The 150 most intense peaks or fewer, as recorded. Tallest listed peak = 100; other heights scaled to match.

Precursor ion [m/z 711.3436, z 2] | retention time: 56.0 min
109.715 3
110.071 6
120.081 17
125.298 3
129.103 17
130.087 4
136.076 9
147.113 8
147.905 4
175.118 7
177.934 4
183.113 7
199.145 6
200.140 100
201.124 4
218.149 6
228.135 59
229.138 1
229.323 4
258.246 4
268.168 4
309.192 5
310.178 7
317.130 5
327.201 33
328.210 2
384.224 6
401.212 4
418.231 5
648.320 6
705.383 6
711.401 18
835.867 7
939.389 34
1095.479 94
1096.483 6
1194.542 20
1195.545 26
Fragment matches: 129.103 -> y1-H2O; 130.087 -> y1-NH3; 147.113 -> y1; 200.140 -> a2; 201.124 -> y2-NH3; 218.149 -> y2; 228.135 -> b2; 229.138 -> b2 M+1; 309.192 -> b3-H2O; 310.178 -> b3-NH3; 327.201 -> b3; 384.224 -> b4; 418.231 -> y4; 648.320 -> y6; 939.389 -> y8; 1095.479 -> y10; 1096.483 -> y10 M+1; 1194.542 -> y11; 1195.545 -> y11 M+1
Peptide: NLVGVC[Carbamidomethyl]MTEAEAK
Est. probability: 99%
Mods: carbamidomethylation on C6 | Theoretical neutral mass: 1420.6690 Da | Precursor error: +2.5 ppm | Explained intensity: 79% | Bond coverage: 8 of 12 | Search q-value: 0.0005 | Observed mass: 1420.673 Da | Residues whose order the peaks leave open: N1-L2, C6-M7, T8-E9, A10-E11

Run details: Origin (species): Drosophila melanogaster. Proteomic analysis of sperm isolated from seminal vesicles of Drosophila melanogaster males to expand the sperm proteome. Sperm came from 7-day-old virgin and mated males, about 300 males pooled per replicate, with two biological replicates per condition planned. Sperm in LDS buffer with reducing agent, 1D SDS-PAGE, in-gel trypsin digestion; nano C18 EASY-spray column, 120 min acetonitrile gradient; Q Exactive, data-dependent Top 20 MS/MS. Enzyme: trypsin. MS instrument: Q Exactive.